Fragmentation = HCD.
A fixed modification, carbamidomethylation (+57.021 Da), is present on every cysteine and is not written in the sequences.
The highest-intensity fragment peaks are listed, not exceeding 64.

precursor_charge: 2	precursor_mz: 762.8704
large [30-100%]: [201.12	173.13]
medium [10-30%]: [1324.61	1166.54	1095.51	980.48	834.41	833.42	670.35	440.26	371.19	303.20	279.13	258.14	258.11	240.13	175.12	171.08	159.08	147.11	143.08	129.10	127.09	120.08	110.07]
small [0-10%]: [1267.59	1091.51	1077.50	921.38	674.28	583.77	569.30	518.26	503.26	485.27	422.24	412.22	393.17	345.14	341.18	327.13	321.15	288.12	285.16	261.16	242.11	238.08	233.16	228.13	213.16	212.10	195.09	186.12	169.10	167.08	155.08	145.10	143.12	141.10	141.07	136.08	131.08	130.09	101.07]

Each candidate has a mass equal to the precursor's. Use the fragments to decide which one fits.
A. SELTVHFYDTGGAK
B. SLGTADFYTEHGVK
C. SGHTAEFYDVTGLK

It is B, SLGTADFYTEHGVK. The number of matched b and y ions is 1 for A, 14 for B and 1 for C.

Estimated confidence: 99%
Ions assigned:
  110.07 H immonium
  120.08 F immonium
  129.10 y1-H2O
  130.09 y1-NH3
  131.08 int(GT-CO)
  136.08 Y immonium
  141.07 int(GT-H2O)
  147.11 y1
  159.08 int(GT)
  173.13 a2
  195.09 int(HG)
  201.12 b2
  240.13 b3-H2O
  258.14 b3
  288.12 int(TAD)
  303.20 y3
  341.18 b4-H2O
  345.14 int(GTAD)
  412.22 b5-H2O
  440.26 y4
  569.30 y5
  583.77 y10++
  670.35 y6
  833.42 y7
  980.48 y8
  1077.50 y9-H2O
  1095.51 y9
  1166.54 y10
  1267.59 y11
  1324.61 y12